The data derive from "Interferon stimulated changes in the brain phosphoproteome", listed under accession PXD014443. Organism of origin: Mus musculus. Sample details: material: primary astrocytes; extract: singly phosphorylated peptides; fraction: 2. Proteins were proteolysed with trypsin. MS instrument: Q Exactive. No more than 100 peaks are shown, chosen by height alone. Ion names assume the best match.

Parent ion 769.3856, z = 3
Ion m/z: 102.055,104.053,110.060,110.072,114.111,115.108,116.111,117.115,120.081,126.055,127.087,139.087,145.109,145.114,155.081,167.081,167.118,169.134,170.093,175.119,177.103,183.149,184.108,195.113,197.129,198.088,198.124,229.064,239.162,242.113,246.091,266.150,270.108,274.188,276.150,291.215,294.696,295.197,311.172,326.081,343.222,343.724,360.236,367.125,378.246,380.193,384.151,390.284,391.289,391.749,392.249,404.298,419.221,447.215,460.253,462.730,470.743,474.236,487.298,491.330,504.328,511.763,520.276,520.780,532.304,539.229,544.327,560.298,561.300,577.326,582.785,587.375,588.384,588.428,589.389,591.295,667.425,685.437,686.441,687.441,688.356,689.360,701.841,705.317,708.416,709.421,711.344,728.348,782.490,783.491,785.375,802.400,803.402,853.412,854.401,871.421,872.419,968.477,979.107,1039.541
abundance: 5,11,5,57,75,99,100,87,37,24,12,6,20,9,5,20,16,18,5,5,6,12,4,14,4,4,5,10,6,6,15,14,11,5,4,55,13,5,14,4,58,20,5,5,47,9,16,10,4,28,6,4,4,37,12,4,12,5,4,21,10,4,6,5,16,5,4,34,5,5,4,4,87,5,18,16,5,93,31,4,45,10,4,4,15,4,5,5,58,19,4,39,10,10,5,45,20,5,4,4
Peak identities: 291.215 -> y1, 378.246 -> y2, 491.330 -> y3, 588.384 -> y4, 294.696 -> y4++, 685.437 -> y5, 343.222 -> y5++, 782.490 -> y6, 391.749 -> y6++, 276.150 -> b1, 447.215 -> b3, 560.298 -> b4, 688.356 -> b5, 802.400 -> b6, 274.188 -> y1-NH3, 360.236 -> y2-H2O, 667.425 -> y5-H2O, 785.375 -> b6-NH3, 871.421 -> b7-H3PO4, 968.477 -> b8-H3PO4, 419.221 -> a3, 532.304 -> a4, 167.118 -> PP-CO internal, 169.134 -> PV-CO internal, 195.113 -> PP internal, 197.129 -> PV internal, 246.091 -> NM internal, 311.172 -> PVN internal, 104.053 -> immonium M, 145.109 -> tag ion, 114.111 -> reporter ion, 115.108 -> reporter ion, 116.111 -> reporter ion, 117.115 -> reporter ion, 295.197 -> y4++ isotope, 343.724 -> y5++ isotope, 392.249 -> y6++ isotope, 561.300 -> b4 isotope, 589.389 -> y4 isotope, 686.441 -> y5 isotope, 687.441 -> y5 2nd isotope, 689.360 -> b5 isotope, 783.491 -> y6 isotope, 803.402 -> b6 isotope, 872.419 -> b7-H3PO4 isotope
ID: (itraq4)-MGNLQNS(ph)PVNMNPPPLSK(itraq4) (99%)
PTMs: an iTRAQ 4-plex tag on the N-terminus, phosphorylation on S7 and an iTRAQ 4-plex tag on K18
Chemical formula: C90[13C]6H161N26[15N]2O31PS2
Calculated monoisotopic mass: 2305.1204 Da
Mass error: +6.3 ppm
Share of listed intensity explained: 73%
Backbone bonds with an ion: 11 of 17
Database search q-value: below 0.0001
Taxon: Mus musculus
Residues whose order the peaks leave open: G2-N3, S7-N12